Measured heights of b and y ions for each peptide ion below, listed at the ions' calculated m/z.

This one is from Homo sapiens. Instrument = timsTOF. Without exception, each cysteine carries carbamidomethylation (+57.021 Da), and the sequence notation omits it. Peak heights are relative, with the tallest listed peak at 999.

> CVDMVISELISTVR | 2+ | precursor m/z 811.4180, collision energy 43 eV
375.133, 490 b3
506.174, 999 b4
575.351, 518 y5
688.435, 726 y6
817.478, 481 y7
904.510, 472 y8
1017.594, 263 y9

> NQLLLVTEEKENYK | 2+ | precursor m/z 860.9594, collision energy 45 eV
243.109, 690 b2
356.193, 901 b3
469.277, 934 b4
553.262, 398 y4
582.361, 487 b5
681.357, 406 y5
681.429, 374 b6
810.399, 666 y6
939.442, 414 y7
1040.490, 430 y8
1040.562, 560 b9
1139.558, 658 y9
1252.642, 999 y10
1365.726, 447 y11
1411.743, 422 b12
1478.810, 252 y12

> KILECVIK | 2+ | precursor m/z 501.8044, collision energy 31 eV
260.197, 593 y2
484.313, 436 b4
519.296, 503 y4
644.344, 413 b5
648.339, 496 y5
743.412, 233 b6
761.423, 999 y6
874.507, 195 y7

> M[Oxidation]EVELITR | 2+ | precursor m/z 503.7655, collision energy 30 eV
276.167, 551 y2
277.085, 551 b2
376.154, 589 b3
389.251, 448 y3
502.335, 448 y4
505.196, 397 b4
631.377, 999 y5
730.446, 416 y6
859.488, 487 y7

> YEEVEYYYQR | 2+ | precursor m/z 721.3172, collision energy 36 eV
293.113, 559 b2
422.156, 686 b3
466.241, 646 y3
521.224, 326 b4
629.304, 606 y4
650.267, 486 b5
792.367, 999 y5
813.330, 186 b6
921.410, 566 y6
976.393, 433 b7
1020.479, 253 y7
1149.521, 346 y8
1278.564, 519 y9

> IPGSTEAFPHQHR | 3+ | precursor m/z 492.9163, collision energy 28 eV
312.178, 377 y2
337.678, 690 y5++
511.252, 45 y8++
577.295, 132 y4
633.802, 545 y11++
651.815, 350 b12++
674.348, 999 y5
682.329, 454 y12++
803.393, 272 b8
821.417, 245 y6
892.454, 245 y7
1021.496, 291 y8
1209.576, 41 y10

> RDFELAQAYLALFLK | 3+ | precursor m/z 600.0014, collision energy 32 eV
407.265, 999 y3
548.246, 612 b4
591.386, 603 y5
661.330, 904 b5
704.471, 801 y6
732.367, 594 b6
867.534, 77 y7
938.571, 215 y8

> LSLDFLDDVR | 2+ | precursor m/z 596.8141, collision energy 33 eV
504.241, 466 y4
617.325, 283 y5
764.394, 999 y6
879.421, 411 y7
992.505, 472 y8
1079.537, 50 y9

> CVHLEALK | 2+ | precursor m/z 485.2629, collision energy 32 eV
260.106, 185 b2
397.165, 709 b3
460.277, 910 y4
510.249, 999 b4
573.361, 387 y5
639.292, 427 b5
710.329, 362 b6
710.420, 564 y6

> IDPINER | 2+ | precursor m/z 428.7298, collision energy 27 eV
304.162, 422 y2
326.171, 681 b3
418.204, 843 y3
531.289, 921 y4
628.341, 999 y5
743.368, 337 y6